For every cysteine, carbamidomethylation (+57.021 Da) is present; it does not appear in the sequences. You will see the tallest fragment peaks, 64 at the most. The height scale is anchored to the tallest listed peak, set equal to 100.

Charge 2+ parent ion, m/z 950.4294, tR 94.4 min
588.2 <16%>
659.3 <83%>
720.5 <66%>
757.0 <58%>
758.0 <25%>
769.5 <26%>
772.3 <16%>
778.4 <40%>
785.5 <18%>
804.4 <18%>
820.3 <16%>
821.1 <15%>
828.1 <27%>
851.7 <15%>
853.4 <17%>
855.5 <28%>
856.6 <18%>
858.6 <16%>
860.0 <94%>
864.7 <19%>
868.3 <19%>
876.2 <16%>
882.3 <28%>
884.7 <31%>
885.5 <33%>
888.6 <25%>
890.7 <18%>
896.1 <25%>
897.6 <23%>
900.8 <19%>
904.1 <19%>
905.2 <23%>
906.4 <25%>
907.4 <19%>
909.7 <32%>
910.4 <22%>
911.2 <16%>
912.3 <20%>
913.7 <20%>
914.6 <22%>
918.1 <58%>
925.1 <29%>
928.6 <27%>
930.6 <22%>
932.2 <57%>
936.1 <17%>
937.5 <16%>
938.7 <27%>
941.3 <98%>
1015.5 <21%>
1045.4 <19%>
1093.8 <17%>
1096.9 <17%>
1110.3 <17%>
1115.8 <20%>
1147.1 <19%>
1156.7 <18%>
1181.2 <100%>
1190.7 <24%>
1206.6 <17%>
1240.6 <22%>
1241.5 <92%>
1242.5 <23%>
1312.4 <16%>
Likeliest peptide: HAPNPAAPVCPCLEGFY
Match probability: 90%
Alternatives: -
Explained intensity: 29%
Bonds covered: 5 of 16
Source protein: Ephrin type-B receptor 6 (EPHB6, O15197)
Protein positions: 339-355
Termini: one end was not made by the enzyme
Order taken from the database: H1-A6, P8-V9, P11-F16
Peak assignments: 588.2 (b6); 659.3 (b7); 855.5 (b9); 856.6 (b9 iso1); 860.0 (b16(2+)); 885.5 (y7); 941.3 (prec-H2O(2+)); 1015.5 (b10); 1045.4 (y8); 1241.5 (y10); 1242.5 (y10 iso1); 1312.4 (y11)

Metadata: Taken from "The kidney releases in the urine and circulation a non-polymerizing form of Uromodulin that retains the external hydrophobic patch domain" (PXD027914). Organism of origin: Homo sapiens. The sample: method: Orbitrap Fusion Lumos, chymotrypsin digest, CID. Enzymatic digestion was performed using chymotrypsin. The spectra were recorded with CID fragmentation. The fragment scans are low resolution (about ±0.5 m/z).